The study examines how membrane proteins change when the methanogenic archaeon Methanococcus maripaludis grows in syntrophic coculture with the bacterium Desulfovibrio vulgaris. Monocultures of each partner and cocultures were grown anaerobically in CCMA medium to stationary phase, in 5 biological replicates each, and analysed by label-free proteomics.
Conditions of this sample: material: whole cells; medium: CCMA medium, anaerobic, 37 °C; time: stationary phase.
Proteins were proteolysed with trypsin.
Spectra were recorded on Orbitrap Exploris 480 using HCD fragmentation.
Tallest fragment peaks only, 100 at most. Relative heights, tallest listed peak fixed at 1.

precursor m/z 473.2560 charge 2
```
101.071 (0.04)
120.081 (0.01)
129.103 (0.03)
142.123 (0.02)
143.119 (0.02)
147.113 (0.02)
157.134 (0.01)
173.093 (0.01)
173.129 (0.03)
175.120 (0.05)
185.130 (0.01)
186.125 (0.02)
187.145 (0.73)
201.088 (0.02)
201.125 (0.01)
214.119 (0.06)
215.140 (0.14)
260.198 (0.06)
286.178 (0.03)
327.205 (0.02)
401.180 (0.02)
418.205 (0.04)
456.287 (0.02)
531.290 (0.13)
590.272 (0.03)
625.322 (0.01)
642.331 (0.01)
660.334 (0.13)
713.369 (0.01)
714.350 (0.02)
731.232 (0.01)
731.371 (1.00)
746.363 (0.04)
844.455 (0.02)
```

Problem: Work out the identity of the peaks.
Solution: internal IA-28 (157.13), internal AE-28 (173.09), y1 (175.12), internal IA (185.13), a2 (187.15), internal AE (201.09), b2 (215.14), b3 (286.18), y3-17 (401.18), y3 (418.21), y4 (531.29), b6-17 (625.32), y5 (660.33), y6-17 (714.35), y6 (731.37), y7 (844.46)

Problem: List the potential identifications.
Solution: TIAEINER
Confidence in the match: 99%

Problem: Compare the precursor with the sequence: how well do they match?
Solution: Calculation gives m/z 473.2536, hence an error of +5.0 ppm.

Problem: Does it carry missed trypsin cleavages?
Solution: None present.